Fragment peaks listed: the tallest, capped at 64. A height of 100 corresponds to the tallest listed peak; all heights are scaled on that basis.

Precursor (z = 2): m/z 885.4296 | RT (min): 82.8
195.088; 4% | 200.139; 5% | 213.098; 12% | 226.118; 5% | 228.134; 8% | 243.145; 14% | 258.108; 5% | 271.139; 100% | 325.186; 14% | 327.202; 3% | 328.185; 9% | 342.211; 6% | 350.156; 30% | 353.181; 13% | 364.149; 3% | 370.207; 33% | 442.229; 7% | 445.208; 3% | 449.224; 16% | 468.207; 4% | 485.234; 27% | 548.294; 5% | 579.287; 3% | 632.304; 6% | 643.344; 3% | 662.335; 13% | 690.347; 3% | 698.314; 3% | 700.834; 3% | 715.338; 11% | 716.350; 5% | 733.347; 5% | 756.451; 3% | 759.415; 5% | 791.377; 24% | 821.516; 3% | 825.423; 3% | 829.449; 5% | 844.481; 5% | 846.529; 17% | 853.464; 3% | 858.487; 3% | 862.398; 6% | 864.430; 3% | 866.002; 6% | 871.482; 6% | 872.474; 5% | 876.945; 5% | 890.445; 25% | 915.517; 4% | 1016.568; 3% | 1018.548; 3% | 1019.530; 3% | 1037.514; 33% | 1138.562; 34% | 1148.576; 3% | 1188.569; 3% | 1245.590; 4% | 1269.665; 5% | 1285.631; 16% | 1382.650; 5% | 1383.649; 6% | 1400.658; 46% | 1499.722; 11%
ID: [Carbamyl]-NLVDFTFVENVVHGH (prob. 0.99)
PTMs: carbamylation on the N-terminus | Formula: C80H116N22O24 | Precursor error: -4.9 ppm | Explained intensity: 76% | From protein: Sterol-4-alpha-carboxylate 3-dehydrogenase, decarboxylating (NSDHL, Q15738) | Taxon: Homo sapiens | Precursor neutral mass: 1768.845 Da | Residues whose order the peaks leave open: N1-L2, G14-H15
Peak assignments: 195.088 (y2-H2O), 213.098 (y2), 243.145 (a2), 271.139 (b2), 328.185 (int(LVD)), 342.211 (a3), 350.156 (y3), 353.181 (b3-NH3), 364.149 (int(DFT)), 370.207 (b3), 442.229 (int(VENV)), 449.224 (y4), 468.207 (b4-NH3), 485.234 (b4), 548.294 (y5), 632.304 (b5), 662.335 (y6), 700.834 (y12++), 715.338 (b6-H2O), 733.347 (b6), 791.377 (y7), 890.445 (y8), 1037.514 (y9), 1138.562 (y10), 1285.631 (y11), 1382.650 (y12-H2O), 1383.649 (y12-H2O isotope), 1400.658 (y12), 1499.722 (y13)

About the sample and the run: The sample was obtained from Homo sapiens. Conditions of this sample: strain: BT-474; material: cultured breast cancer cells; extract: full proteome, hydrophilic strong anion exchange fractionation; fraction: 19. Method used for fragmentation: HCD.